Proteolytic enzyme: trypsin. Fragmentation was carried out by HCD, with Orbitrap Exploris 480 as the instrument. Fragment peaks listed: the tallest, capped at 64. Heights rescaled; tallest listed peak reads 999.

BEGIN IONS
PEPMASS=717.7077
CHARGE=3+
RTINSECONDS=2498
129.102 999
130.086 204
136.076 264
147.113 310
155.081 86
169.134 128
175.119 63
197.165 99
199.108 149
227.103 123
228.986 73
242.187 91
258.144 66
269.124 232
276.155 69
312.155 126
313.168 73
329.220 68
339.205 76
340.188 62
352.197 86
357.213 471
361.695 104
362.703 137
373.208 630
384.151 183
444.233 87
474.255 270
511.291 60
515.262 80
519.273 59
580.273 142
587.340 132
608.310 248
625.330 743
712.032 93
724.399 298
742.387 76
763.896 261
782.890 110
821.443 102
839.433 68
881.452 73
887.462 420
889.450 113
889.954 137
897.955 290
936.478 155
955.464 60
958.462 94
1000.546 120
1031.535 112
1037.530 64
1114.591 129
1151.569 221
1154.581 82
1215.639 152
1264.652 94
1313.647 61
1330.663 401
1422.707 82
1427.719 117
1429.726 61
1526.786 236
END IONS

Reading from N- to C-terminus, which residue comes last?
K (lysine).

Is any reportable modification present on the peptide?
No.

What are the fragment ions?
129.10: y_1-H2O
130.09: y_1-NH3
136.08: immonium Y
147.11: y_1
155.08: internal PG
199.11: internal TP
227.10: internal PE
242.19: b_2
258.14: y_2-H2O
269.12: internal PGN
276.16: y_2
312.16: internal PVD
313.17: b_6^2
329.22: a_3
339.21: b_3-H2O
340.19: b_3-NH3
352.20: internal HLT
357.21: b_3
361.70: b_7^2
362.70: y_6^2
373.21: y_3
384.15: internal DPGN
444.23: y_7^2
474.26: y_4
511.29: b_5
515.26: internal YHLT
580.27: internal PGNPVD
587.34: y_5
625.33: b_6
712.03: p-NH3^3
724.40: y_6
763.90: y_13^2
782.89: b_14^2
839.43: b_15^2
881.45: b_16-NH3^2
887.46: y_7
889.95: b_16^2
897.96: y_16^2
936.48: b_9
955.46: y_17^2
1000.55: y_8
1037.53: b_10
1114.59: y_9
1151.57: b_11
1215.64: y_10
1264.65: b_12
1313.65: y_11-NH3
1330.66: y_11
1427.72: b_13
1429.73: y_12
1526.79: y_13

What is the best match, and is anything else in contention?
* KIDPGNPVDTNIYHLTPEK (confidence 0.99)

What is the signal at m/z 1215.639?
The signal at m/z 1215.639 is annotated y_10: the last 10 residues (TNIYHLTPEK), charge 1+.

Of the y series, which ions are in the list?
y1, y2, y3, y4, y5, y6, y7, y8, y9, y10, y11, y12, y13, y16 and y17.

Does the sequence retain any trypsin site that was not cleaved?
1 missed, following K1.